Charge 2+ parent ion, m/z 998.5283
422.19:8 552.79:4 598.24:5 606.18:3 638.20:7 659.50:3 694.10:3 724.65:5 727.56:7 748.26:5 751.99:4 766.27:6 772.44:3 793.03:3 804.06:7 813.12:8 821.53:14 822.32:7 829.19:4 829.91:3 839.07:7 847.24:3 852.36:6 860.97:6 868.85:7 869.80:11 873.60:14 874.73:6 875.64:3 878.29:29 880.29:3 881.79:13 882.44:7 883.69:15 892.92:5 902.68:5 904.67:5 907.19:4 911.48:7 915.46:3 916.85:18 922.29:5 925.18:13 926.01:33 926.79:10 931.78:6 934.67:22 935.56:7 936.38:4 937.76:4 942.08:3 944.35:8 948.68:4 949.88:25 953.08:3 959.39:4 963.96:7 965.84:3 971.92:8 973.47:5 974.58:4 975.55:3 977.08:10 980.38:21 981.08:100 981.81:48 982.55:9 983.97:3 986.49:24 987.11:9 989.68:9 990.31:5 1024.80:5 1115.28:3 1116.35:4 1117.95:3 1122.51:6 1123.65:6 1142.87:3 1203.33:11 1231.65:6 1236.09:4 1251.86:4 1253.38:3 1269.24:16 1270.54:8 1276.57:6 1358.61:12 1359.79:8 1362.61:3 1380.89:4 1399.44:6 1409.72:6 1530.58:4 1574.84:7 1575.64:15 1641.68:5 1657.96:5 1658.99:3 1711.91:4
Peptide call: IKINEEFKNNKSETSSK
Match probability: 0.99
Elemental formula: C85H142N24O31
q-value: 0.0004
Source protein: Complex III assembly factor LYRM7 (LYRM7, Q5U5X0)
Protein positions: 34-50
Taxon: Homo sapiens
Precursor neutral mass: 1995.042 Da
Stretches of unproven order: I1-K2, N4-E5, K8-N9, S12-E13, T14-K17
Assigned peaks: 422.19 y(4), 598.24 b(5), 638.20 y(6), 727.56 b(6), 766.27 y(7), 821.53 y(14)++, 878.29 y(15)++, 880.29 y(8), 989.68 prec-H2O++, 1122.51 y(10), 1358.61 b(11), 1359.79 b(11) 13C, 1574.84 b(13), 1641.68 y(14), 1657.96 b(14)-H2O, 1658.99 b(14)-H2O 13C

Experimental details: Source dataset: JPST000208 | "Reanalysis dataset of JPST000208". Organism of origin: Homo sapiens. Experimental condition: material: cultured cells; health: colorectal cancer; mixed cell lines: SW480 (non-metastatic) and SW620 (metastatic). The proteins underwent trypsin digestion. What were the spectra measured on? LTQ Orbitrap Velos. Fragment tolerance: 0.5 m/z.